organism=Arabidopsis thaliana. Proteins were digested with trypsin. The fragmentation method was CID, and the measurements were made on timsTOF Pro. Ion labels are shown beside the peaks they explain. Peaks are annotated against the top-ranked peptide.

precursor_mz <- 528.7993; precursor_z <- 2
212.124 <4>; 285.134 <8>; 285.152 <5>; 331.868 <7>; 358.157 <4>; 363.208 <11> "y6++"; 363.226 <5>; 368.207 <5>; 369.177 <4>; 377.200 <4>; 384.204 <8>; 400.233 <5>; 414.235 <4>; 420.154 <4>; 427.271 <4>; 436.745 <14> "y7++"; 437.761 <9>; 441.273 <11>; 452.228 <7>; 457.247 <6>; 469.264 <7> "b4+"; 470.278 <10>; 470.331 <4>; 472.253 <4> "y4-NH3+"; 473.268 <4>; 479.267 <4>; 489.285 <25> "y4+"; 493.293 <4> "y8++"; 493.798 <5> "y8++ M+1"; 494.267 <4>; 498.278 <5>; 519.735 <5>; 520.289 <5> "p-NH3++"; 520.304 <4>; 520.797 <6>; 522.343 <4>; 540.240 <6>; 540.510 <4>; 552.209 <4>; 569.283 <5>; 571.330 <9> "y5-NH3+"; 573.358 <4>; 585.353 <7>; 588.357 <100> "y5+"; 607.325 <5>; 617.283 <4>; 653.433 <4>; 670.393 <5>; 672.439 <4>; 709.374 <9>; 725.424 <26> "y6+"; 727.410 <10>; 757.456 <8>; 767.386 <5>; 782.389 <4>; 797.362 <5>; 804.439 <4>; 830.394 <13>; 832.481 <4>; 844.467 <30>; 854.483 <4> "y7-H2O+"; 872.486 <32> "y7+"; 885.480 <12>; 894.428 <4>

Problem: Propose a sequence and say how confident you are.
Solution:
1. AIFHVLSNR: confident, 99%

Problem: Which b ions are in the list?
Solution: b4.

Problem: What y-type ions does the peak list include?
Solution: y4, y5, y6, y7 and y8.